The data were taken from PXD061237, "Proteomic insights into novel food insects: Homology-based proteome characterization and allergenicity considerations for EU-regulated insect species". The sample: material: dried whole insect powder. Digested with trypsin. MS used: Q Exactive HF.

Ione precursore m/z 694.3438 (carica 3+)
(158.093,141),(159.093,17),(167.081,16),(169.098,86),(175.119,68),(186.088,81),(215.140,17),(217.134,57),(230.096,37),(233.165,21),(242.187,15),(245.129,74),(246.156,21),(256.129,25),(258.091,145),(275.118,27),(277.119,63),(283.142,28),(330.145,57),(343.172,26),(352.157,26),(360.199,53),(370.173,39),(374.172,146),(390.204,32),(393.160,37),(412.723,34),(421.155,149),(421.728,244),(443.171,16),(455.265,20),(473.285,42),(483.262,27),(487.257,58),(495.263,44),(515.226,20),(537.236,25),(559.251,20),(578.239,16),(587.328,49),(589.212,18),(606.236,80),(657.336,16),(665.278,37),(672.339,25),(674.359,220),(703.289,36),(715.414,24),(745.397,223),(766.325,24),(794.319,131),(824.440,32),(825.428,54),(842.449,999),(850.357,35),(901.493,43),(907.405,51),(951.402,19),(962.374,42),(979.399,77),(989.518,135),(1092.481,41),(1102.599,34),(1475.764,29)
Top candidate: NAPC[+57.0215]YPFEIFPASNINAR, 99%
Mods: carbamidomethylation on C4 | Calculated mass: 2079.9836 Da | Precursor error: +12.4 ppm | Precursor neutral mass: 2080.010 Da | Order taken from the database: N1-A2
Assigned peaks: [(158.093, "a2"), (169.098, "int. AP"), (175.119, "y1"), (186.088, "b2"), (217.134, "int. PF-CO"), (230.096, "int. PC[+57.0215]-CO"), (245.129, "int. PF"), (246.156, "y2"), (256.129, "int. PAS"), (258.091, "int. PC[+57.0215]"), (277.119, "int. FE"), (283.142, "b3"), (343.172, "y3-NH3"), (360.199, "y3"), (370.173, "int. PASN"), (374.172, "int. PFE"), (390.204, "int. FEI"), (412.723, "y8-H2O++"), (421.155, "int. PC[+57.0215]Y"), (421.728, "y8++"), (443.171, "b4"), (473.285, "y4"), (487.257, "int. PFEI"), (495.263, "y9++"), (537.236, "int. YPFE"), (578.239, "a5"), (587.328, "y5"), (589.212, "b5-NH3"), (606.236, "b5"), (657.336, "y6-NH3"), (665.278, "int. PC[+57.0215]YPF"), (674.359, "y6"), (703.289, "b6"), (745.397, "y7"), (794.319, "int. PC[+57.0215]YPFE"), (824.440, "y8-H2O"), (825.428, "y8-NH3"), (842.449, "y8"), (850.357, "b7"), (951.402, "a8"), (962.374, "b8-NH3"), (979.399, "b8"), (989.518, "y9"), (1092.481, "b9"), (1102.599, "y10"), (1475.764, "y13")]